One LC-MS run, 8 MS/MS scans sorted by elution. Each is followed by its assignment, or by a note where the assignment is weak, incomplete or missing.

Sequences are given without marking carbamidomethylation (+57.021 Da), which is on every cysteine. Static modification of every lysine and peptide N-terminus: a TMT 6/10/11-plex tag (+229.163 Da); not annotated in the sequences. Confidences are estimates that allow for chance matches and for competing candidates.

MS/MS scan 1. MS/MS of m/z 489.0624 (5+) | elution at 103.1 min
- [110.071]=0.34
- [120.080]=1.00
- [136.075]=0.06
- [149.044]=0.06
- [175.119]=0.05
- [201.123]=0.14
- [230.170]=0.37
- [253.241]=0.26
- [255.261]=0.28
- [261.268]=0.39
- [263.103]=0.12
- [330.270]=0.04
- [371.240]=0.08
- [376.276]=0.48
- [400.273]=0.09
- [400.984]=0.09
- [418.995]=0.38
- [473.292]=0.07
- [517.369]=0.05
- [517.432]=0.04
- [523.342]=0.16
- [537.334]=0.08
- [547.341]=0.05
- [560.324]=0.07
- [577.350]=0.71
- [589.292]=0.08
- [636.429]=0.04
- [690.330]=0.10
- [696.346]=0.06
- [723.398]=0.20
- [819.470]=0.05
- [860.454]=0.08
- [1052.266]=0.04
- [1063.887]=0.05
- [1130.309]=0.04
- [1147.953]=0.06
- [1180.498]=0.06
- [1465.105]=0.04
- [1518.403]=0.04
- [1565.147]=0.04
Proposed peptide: GIHGEHTESVGGVFDISNK, high, 90%
Theoretical neutral mass: 2440.2752 Da
Backbone bonds with an ion: 7 of 18
From protein: Creatine kinase (MGAL_10B039074, A0A8B6G3F1)
Residues: 306-324
Measured neutral mass: 2440.276 Da
Ions assigned:
110.071,imm. H
120.080,imm. F
201.123,IS internal
230.170,cleaved tag
263.103,FD internal
376.276,y1
400.273,b2
473.292,y2-NH3
537.334,b3
560.324,y3-NH3
577.350,y3
589.292,b9²⁺
723.398,b5
860.454,b6

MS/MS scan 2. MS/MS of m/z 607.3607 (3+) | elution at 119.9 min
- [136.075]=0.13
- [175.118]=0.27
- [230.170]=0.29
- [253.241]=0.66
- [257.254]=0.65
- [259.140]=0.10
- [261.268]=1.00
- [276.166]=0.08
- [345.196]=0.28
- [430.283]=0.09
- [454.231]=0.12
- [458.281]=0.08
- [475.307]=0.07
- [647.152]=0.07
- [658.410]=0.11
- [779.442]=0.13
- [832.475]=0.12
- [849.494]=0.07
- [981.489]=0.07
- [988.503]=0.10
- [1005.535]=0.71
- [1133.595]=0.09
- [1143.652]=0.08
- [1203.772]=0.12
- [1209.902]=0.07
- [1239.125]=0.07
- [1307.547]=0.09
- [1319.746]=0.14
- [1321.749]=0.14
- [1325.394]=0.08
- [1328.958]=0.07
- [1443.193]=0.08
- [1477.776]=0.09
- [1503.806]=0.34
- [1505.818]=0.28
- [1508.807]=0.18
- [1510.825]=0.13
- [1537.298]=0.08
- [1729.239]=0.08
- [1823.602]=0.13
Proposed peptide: DLKPENLLYTR, very high, 99%
Theoretical neutral mass: 1819.0609 Da
Backbone bonds with an ion: 6 of 10
From protein: non-specific serine/threonine protein kinase (MGAL_10B001081, A0A8B6HD03)
Residues: 145-155
Measured neutral mass: 1819.060 Da
Ions assigned:
136.075,imm. Y
175.118,y1
230.170,cleaved tag
259.140,y2-NH3
276.166,y2
345.196,b1
430.283,a2
454.231,PENL internal
458.281,b2
779.442,y6
988.503,y8-NH3
1005.535,y8

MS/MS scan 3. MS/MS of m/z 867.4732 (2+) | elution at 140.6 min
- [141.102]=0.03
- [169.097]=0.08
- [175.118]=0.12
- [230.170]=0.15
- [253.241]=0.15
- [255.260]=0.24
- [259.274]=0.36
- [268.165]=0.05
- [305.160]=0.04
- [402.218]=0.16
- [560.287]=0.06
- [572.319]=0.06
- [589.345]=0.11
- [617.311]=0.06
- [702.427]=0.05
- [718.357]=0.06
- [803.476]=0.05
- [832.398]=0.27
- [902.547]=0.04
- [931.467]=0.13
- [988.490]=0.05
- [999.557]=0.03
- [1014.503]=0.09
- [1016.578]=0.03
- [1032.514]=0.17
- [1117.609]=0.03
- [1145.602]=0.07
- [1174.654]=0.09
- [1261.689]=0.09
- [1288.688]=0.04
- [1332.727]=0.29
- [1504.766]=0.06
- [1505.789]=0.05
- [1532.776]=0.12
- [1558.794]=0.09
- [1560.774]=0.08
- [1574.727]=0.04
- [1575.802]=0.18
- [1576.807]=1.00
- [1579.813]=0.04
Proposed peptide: GDASGTNVTLPAVFR, very high, 99%
Theoretical neutral mass: 1732.9311 Da
Backbone bonds with an ion: 10 of 14
Measured neutral mass: 1732.932 Da
Ions assigned:
141.102,PA-CO internal
169.097,PA internal
175.118,y1
230.170,cleaved tag
268.165,PAV internal
305.160,y2-NH3
402.218,b2
560.287,b4
572.319,y5-NH3
589.345,y5
617.311,b5
702.427,y6
718.357,b6
803.476,y7
832.398,b7
902.547,y8
931.467,b8
999.557,y9-NH3
1014.503,b9-H2O
1016.578,y9
1032.514,b9
1117.609,a10
1145.602,b10
1174.654,y11
1261.689,y12
1332.727,y13

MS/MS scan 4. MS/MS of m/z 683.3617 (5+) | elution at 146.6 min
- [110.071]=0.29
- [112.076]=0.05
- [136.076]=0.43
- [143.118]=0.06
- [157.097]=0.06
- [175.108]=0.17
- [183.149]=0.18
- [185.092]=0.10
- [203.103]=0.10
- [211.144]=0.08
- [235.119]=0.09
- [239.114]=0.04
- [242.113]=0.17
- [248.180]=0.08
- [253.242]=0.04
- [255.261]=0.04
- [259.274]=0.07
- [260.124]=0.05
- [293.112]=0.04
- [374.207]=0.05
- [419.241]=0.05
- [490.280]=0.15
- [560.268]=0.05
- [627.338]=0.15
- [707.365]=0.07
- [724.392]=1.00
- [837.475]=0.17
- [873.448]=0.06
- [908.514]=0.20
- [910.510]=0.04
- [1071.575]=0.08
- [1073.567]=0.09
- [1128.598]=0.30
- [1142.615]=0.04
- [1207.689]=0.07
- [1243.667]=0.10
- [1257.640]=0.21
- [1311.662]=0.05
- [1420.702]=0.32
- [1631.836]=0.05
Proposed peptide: TTGIVLDSGDGVTHTVPIYEGYALPHAIMR, high, 90%
Theoretical neutral mass: 3411.7700 Da
Backbone bonds with an ion: 10 of 29
From protein: Actin beta/gamma 1 (MGAL_10B046707, A0A8B6GY64)
Residues: 149-178
Measured neutral mass: 3411.772 Da
Ions assigned:
110.071,imm. H
136.076,imm. Y
157.097,GV internal
183.149,PI-CO internal
211.144,PI internal
235.119,PH internal
239.114,TH internal
293.112,YE internal
374.207,PIY internal
419.241,y3
490.280,y4
560.268,PIYEG internal
627.338,y5
707.365,y6-NH3
724.392,y6
837.475,y7
908.514,y8
1071.575,y9
1128.598,y10
1257.640,y11
1420.702,y12

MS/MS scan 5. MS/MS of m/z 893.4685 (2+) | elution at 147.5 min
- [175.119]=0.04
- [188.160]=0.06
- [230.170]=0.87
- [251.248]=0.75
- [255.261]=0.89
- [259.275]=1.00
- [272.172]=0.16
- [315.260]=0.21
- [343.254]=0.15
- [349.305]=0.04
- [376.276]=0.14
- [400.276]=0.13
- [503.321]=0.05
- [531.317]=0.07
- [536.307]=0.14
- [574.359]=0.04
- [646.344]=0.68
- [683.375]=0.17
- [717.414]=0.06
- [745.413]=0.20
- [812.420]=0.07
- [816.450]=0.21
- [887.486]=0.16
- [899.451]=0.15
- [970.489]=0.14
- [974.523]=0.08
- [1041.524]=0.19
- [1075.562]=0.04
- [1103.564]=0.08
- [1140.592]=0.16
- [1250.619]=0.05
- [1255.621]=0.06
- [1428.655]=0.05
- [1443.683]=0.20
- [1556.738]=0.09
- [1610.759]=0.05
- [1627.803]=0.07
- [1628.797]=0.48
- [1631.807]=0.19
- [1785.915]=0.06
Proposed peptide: IGMDVAASEFCK, very high, 99%
Theoretical neutral mass: 1784.9207 Da
Backbone bonds with an ion: 11 of 11
Measured neutral mass: 1784.922 Da
Ions assigned:
230.170,cleaved tag
315.260,a1
343.254,b1
376.276,y1
400.276,b2
503.321,a3
531.317,b3
536.307,y2
646.344,b4
683.375,y3
717.414,a5
745.413,b5
812.420,y4
816.450,b6
887.486,b7
899.451,y5
970.489,y6
974.523,b8
1041.524,y7
1075.562,a9
1103.564,b9
1140.592,y8
1250.619,b10
1255.621,y9
1443.683,y11

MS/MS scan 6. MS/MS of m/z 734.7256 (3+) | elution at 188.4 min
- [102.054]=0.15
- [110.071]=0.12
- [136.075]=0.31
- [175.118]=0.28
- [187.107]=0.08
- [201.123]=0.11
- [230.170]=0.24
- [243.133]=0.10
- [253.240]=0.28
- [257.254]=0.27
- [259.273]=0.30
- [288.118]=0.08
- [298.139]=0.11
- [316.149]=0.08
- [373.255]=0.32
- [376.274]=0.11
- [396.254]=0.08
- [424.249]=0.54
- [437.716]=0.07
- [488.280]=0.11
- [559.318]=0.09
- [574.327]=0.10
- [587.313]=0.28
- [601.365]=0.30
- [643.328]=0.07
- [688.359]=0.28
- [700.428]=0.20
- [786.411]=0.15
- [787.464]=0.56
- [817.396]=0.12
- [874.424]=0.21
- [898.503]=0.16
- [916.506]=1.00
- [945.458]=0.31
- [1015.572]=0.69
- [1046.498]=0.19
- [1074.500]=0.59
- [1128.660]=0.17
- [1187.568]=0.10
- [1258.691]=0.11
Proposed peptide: GHYTEGAELVESVIDVVR, low, 50%; alternatively GHYTEGAELVESVLDVVR, low, 50%
Measured neutral mass: 2201.155 Da
Ions assigned, assuming the first:
102.054,imm. E
110.071,imm. H
136.075,imm. Y
175.118,y1
187.107,SV internal
230.170,cleaved tag
243.133,EL internal
288.118,TEG internal
298.139,VES-H2O internal
316.149,VES internal
373.255,y3
396.254,a2
424.249,b2
437.716,b6²⁺
488.280,y4
559.318,a3
587.313,b3
601.365,y5
688.359,b4
700.428,y6
787.464,y7
817.396,b5
874.424,b6
898.503,y8-H2O
916.506,y8
945.458,b7
1015.572,y9
1074.500,b8
1128.660,y10

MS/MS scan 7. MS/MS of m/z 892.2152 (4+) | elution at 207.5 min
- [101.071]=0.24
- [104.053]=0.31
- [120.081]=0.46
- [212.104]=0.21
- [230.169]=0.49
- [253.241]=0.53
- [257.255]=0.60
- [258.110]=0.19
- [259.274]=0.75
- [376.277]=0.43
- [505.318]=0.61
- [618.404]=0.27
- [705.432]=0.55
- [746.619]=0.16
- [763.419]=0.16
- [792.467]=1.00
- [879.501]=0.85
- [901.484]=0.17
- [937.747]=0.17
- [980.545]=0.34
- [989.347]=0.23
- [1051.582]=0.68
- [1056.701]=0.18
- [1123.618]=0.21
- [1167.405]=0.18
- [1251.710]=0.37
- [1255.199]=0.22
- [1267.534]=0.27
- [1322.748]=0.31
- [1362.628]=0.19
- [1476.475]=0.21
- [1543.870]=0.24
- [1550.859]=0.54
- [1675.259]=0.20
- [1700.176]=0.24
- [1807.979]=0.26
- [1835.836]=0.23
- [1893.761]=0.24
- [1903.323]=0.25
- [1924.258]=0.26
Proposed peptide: EKLCYVALDFEQEMQTAATSSSLEK, high, 90%
Theoretical neutral mass: 3564.8300 Da
Backbone bonds with an ion: 11 of 24
From protein: Actin beta/gamma 1 (MGAL_10B046341, A0A8B6ERS1)
Residues: 215-239
Measured neutral mass: 3564.832 Da
Ions assigned:
101.071,imm. Q
104.053,imm. M
120.081,imm. F
230.169,cleaved tag
258.110,EQ internal
376.277,y1
505.318,y2
618.404,y3
705.432,y4
792.467,y5
879.501,y6
980.545,y7
1051.582,y8
1251.710,b6
1322.748,b7
1550.859,b9

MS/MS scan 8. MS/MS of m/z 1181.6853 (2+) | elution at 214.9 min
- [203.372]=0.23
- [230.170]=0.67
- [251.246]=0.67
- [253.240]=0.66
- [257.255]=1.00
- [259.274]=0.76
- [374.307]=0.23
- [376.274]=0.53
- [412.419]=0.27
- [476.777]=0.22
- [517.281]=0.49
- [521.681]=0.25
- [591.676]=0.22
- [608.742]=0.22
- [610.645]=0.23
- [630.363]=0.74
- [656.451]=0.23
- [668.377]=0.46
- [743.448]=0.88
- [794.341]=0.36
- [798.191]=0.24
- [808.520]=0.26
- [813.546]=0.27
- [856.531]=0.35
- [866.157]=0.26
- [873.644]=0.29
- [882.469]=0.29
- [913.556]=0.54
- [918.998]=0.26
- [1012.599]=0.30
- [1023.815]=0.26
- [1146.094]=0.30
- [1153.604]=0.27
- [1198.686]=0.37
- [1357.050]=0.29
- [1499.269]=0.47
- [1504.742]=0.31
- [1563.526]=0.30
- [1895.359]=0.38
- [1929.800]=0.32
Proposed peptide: GTELLLGVDALGLNVYEK, high, 90%
Theoretical neutral mass: 2361.3561 Da
Backbone bonds with an ion: 8 of 17
From protein: Radixin (MGAL_10B004859, A0A8B6D723)
Residues: 226-243
Measured neutral mass: 2361.356 Da
Ions assigned:
230.170,cleaved tag
376.274,y1
517.281,b3
630.363,b4
668.377,y3
743.448,b5
856.531,b6
913.556,b7
1198.686,b10

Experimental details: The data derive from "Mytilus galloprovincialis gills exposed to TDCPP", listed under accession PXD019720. Organism: Mytilus galloprovincialis. Recorded for this sample: run type: fraction series; material: gills; mixed conditions: control, solvent control (acetone) and TDCPP 10 µg/L at 7 and 28 days; extract: high pH reversed-phase peptide fraction; fraction: fraction 5. Enzymatic digestion was performed using trypsin. The instrument in this experiment was LTQ Orbitrap Elite.